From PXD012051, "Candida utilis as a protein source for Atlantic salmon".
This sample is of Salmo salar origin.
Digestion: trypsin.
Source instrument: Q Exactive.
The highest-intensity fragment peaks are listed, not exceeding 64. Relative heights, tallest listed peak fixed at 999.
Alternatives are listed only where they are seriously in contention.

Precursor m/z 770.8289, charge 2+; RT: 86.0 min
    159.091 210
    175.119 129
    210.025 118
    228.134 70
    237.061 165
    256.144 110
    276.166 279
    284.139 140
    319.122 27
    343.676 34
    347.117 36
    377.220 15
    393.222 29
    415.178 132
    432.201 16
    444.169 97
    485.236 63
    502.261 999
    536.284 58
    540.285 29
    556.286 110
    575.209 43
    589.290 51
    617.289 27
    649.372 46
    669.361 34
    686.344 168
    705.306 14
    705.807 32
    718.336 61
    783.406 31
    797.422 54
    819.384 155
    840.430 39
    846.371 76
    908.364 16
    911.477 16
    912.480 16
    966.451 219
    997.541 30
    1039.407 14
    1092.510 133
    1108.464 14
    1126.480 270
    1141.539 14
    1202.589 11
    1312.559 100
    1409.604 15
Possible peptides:
#1 MPWC[+57.0215]FTTDPETR (confidence 99%)
Theoretical neutral mass: 1539.6486 Da | Bond coverage: 10 of 11 | From protein: Plasminogen (LOC106571394, A0A1S3MAB2) | Organism: Salmo salar | Measured neutral mass: 1539.643 Da | Residues the ladder does not order: P9-E10
Peak annotations: y1 +R = 175.119 | y2 +T = 276.166 | y4 +PE = 502.261 | y5 +D = 617.289 | y6 +T = 718.336 | y7 +T = 819.384 | y8 +F = 966.451 | y9 +C[+57.0215] = 1126.480 | y10 +W = 1312.559 | y11 +P = 1409.604 | y11^2 = 705.306 | b3 +MPW = 415.178 | b4 +C[+57.0215] = 575.209 | b8 = 1039.407 | y4-17 = 485.236 | y9-18 = 1108.464 | int. PW-28 = 256.144 | int. PW = 284.139 | int. WC[+57.0215]-28 = 319.122 | int. WC[+57.0215] = 347.117 | int. PWC[+57.0215] = 444.169 | immonium W = 159.091